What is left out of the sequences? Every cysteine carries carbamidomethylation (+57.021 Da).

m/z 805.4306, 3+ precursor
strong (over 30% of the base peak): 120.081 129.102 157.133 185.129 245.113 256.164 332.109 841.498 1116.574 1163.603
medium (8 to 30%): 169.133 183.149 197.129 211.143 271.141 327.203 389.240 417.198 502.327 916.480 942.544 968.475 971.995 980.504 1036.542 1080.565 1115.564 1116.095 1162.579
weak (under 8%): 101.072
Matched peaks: y3 at 389.240, y4 at 502.327, y7 at 841.498, y8 at 942.544, y16²⁺ at 916.480, y17²⁺ at 980.504, b2 at 185.129, b3 at 256.164, b4 at 327.203, b11 at 1115.564, y1-H2O at 129.102, y17-NH3²⁺ at 971.995, y21-NH3²⁺ at 1163.603, a2 at 157.133, PI-CO internal at 183.149, PI internal at 211.143, AAQ internal at 271.141, immonium Q at 101.072, immonium F at 120.081
Call: ALAAQQAGEFKDEITPIEIIEK
Confidence: 90%
Modified residues: none
Chemical formula: C108H176N26O36
Mass error: -1.7 ppm
Share of listed intensity explained: 70%
Cleavages seen: 10 of 21
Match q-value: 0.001
Order not shown by the fragments: A1-L2, A7-K11, D12-I14, P16-E18, I20-K22

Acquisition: Protease: trypsin. The instrument in this experiment was Q Exactive HF; ions were fragmented by HCD.